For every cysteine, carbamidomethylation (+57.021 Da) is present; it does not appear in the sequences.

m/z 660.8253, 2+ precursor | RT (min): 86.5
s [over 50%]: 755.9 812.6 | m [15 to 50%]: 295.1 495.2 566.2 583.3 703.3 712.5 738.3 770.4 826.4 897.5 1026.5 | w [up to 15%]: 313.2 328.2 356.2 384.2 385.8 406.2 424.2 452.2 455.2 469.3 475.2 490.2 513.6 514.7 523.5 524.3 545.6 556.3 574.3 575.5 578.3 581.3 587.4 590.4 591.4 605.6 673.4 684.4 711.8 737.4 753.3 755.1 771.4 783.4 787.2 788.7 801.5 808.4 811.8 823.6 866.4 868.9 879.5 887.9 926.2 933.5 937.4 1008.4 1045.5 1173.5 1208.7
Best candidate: AQLAAQTAAAEFE, 99%
Molecular formula: C57H89N15O21
Calculated monoisotopic mass: 1319.6357 Da
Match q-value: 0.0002
Protein match: Small ribosomal subunit protein uS2B (rps002, Q9P546)
Position in protein: 231-243
Organism: Schizosaccharomyces pombe
Stretches of unproven order: A1-L3
Fragment annotation: {"y_2": 295.1, "y_3": 424.2, "y_4": 495.2, "y_5": 566.2, "y_7": 738.3, "y_8": 866.4, "y_9": 937.4, "y_10": 1008.4, "b_3": 313.2, "b_4": 384.2, "b_5": 455.2, "b_6": 583.3, "b_7": 684.4, "b_9": 826.4, "b_10": 897.5, "b_11": 1026.5, "b_12": 1173.5, "y_3-H2O": 406.2, "b_8-H2O": 737.4, "b_9-H2O": 808.4, "b_10-H2O": 879.5, "a_4": 356.2}

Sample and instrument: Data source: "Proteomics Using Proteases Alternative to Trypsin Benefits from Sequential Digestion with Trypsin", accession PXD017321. The material is from Schizosaccharomyces pombe OY26. Cells lysed in RIPA with protease inhibitors, short in-gel run on 4-12% Bis-Tris gel, reduction/alkylation, in-gel digestion (AspN or GluC, 16 h), C18 StageTip desalting; nanoLC C18 110 min gradient, Orbitrap Elite, top-20 CID in ion trap. Conditions of this sample: strain: oy26; material: whole cell lysate; extract: in-gel digest with GluC. Proteolysis was carried out with Glu-C. Instrument and fragmentation method: LTQ Orbitrap Elite, CID. Expect fragment mass errors of up to 0.5 m/z.